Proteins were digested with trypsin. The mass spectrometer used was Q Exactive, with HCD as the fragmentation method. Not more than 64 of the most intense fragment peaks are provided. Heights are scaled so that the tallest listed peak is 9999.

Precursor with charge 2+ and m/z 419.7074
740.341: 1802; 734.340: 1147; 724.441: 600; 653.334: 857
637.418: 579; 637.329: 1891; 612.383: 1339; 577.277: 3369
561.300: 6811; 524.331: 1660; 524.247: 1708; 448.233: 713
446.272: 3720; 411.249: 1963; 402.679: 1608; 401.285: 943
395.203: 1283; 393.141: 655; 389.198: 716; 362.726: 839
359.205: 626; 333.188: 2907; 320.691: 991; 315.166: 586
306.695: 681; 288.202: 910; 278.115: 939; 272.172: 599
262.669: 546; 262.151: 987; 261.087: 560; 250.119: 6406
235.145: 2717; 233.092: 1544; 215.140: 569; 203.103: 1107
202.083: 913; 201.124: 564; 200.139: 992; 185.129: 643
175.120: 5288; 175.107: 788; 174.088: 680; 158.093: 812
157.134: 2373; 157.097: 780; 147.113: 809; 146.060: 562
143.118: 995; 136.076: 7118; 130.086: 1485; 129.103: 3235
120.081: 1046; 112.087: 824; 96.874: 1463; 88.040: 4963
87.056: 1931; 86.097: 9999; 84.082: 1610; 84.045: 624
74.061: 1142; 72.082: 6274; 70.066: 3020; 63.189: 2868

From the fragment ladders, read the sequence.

Converting the precursor at m/z 419.7074 (2+) to neutral mass gives 837.400 Da.

y series | from C-terminus | start H2O + H+ (19.018):
y1 175.120: +156.102 = R
y2 262.151: +87.031 = S
y3 333.188: +71.037 = A
y4 446.272: +113.084 = L/I
y5 561.300: +115.028 = D
Mass difference, last y ion to MH+: 277.11 = a gap consistent with N + Y

b series from the N-terminal end, starting value H+ (1.007):
b2 278.115: +277.108 = a gap consistent with N + Y
b3 393.141: +115.026 = D

These singly charged ions give only part of the sequence: <277.108>DLASR. Any L could be I.

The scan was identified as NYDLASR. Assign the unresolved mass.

- NY: calculated 277.106, observed 277.108
Its calculated mass is 837.398 Da, and the precursor gives 837.400.

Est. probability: 0.95
Ions assigned:
- 86.10: imm(L/I)
- 136.08: imm(Y)
- 561.30: y5
- 250.12: a2
- 175.12: y1
- 88.04: imm(D)
- 446.27: y4
- 333.19: y3
- 87.06: a1
- 262.15: y2
- 278.12: b2
- 112.09: imm(R-NH3)
- 158.09: y1-NH3
- 393.14: b3
- 261.09: b2-NH3